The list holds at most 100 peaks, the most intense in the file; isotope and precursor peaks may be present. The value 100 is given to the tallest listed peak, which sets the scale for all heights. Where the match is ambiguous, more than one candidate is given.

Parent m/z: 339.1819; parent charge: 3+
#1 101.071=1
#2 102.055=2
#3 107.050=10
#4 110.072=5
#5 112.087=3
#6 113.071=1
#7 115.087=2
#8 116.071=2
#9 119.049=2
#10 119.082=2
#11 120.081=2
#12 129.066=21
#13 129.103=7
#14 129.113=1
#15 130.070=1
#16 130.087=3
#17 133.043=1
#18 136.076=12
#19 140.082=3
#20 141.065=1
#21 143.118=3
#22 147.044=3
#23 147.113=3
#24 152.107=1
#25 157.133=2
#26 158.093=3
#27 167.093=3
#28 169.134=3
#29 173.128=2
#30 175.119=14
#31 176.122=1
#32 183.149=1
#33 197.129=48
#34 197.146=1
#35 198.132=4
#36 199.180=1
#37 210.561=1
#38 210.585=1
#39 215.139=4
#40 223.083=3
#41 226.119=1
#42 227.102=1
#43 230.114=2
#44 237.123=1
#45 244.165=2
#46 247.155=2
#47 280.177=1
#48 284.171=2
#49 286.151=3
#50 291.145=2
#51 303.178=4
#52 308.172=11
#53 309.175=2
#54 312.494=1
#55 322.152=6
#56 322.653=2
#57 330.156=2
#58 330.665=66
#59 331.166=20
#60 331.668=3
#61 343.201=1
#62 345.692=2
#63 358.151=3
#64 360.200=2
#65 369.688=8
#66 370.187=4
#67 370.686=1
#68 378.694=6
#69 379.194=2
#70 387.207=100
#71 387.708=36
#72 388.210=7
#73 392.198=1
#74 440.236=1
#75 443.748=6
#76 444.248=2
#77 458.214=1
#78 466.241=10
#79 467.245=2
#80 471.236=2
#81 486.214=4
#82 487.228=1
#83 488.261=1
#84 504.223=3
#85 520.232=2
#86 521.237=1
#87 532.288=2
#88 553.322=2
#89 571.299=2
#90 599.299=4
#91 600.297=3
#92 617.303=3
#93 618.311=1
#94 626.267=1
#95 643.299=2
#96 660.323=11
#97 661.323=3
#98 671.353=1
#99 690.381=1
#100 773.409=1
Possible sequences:
- EIIH[Carbamidomethyl]YQR: 90%
Elemental formula: C45H70N14O13; Calculated mass: 1014.5247 Da; Precursor error: -0.8 ppm; Share of listed intensity explained: 66%; Cleavages seen: 6 of 6; Protein's organism: Clostridioides difficile; Residues whose order the peaks leave open: none
Interpreted peaks:
101.071,immonium Q
102.055,a1
110.072,immonium H
112.087,immonium R-NH3
129.113,immonium R
136.076,immonium Y
158.093,y1-NH3
175.119,y1
176.122,y1 iso1
215.139,a2
280.177,int IH[Carbamidomethyl]-CO
286.151,y2-NH3
303.178,y2
308.172,int IH[Carbamidomethyl]
309.175,int IH[Carbamidomethyl] iso1
322.152,y4-NH3^2
322.653,y4-NH3^2 iso1
330.156,int H[Carbamidomethyl]Y-CO
330.665,y4^2
331.166,y4^2 iso1
331.668,y4^2 iso2
358.151,int H[Carbamidomethyl]Y
378.694,y5-NH3^2
379.194,y5-NH3^2 iso1
387.207,y5^2
387.708,y5^2 iso1
388.210,y5^2 iso2
443.748,y6^2
444.248,y6^2 iso1
466.241,y3
467.245,y3 iso1
471.236,int IH[Carbamidomethyl]Y
486.214,int H[Carbamidomethyl]YQ
532.288,b4-H2O
599.299,int IH[Carbamidomethyl]YQ
600.297,int IH[Carbamidomethyl]YQ iso1
643.299,y4-NH3
660.323,y4
661.323,y4 iso1
773.409,y5

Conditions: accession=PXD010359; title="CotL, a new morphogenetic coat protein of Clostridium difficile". The biological material was derived from Clostridioides difficile 630. Sample conditions: strain: 630; material: spores; extract: total spore proteins, urea 8 M. Protease for the digest: trypsin. Which instrument and fragmentation? Q Exactive HF and HCD.